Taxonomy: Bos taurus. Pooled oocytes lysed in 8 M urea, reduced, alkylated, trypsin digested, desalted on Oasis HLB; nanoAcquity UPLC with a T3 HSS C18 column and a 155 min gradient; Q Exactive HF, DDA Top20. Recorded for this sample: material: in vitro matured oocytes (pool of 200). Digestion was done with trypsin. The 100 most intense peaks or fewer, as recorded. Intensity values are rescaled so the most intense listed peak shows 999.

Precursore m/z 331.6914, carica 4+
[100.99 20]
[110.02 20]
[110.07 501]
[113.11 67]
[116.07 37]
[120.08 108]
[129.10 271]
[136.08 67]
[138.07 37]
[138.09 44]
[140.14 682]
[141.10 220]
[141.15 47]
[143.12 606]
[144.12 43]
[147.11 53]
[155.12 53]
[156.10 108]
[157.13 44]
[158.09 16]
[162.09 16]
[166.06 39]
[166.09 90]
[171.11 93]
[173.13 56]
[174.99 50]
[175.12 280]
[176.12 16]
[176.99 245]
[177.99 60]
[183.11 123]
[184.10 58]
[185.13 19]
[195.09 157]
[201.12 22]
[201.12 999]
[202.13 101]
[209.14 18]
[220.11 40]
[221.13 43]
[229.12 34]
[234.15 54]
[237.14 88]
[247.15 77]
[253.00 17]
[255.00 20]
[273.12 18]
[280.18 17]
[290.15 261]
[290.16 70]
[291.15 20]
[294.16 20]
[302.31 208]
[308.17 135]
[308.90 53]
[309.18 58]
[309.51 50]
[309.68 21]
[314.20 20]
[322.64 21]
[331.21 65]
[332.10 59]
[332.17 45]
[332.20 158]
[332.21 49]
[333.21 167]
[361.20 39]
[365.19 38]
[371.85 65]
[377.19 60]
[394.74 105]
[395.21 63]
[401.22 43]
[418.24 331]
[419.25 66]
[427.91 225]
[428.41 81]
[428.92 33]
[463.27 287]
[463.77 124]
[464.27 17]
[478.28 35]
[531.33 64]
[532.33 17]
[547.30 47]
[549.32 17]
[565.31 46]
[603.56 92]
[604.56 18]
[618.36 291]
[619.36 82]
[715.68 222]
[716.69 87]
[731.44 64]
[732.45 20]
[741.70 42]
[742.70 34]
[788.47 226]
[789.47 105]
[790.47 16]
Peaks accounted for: 201.12 a2; 110.07 immonium H; 418.24 y3; 618.36 y5; 463.27 y8²⁺; 175.12 y1; 290.15 y2; 788.47 y7; 308.17 internal AVH; 463.77 y8²⁺ isotope; 394.74 y7²⁺; 789.47 y7 isotope; 202.13 a2 isotope; 619.36 y5 isotope; 419.25 y3 isotope; 531.33 y4; 731.44 y6; 395.21 internal HGIS; 401.22 y3-NH3; 365.19 internal AVHG; 229.12 b2; 294.16 internal VHG; 732.45 y6 isotope; 291.15 y2 isotope; 273.12 y2-NH3; 532.33 y4 isotope; 464.27 y8²⁺ 2nd isotope; 158.09 y1-NH3; 790.47 y7 2nd isotope; 176.12 y1 isotope
Rank 1: DLAVHGISIKDR (very strong)
Mods: none | Error: +4.4 ppm | Protein: Cysteine--tRNA ligase, mitochondrial (CARS2, Q2KIF8) | Position in protein: 524-535 | Species: Bos taurus | Measured neutral mass: 1322.736 Da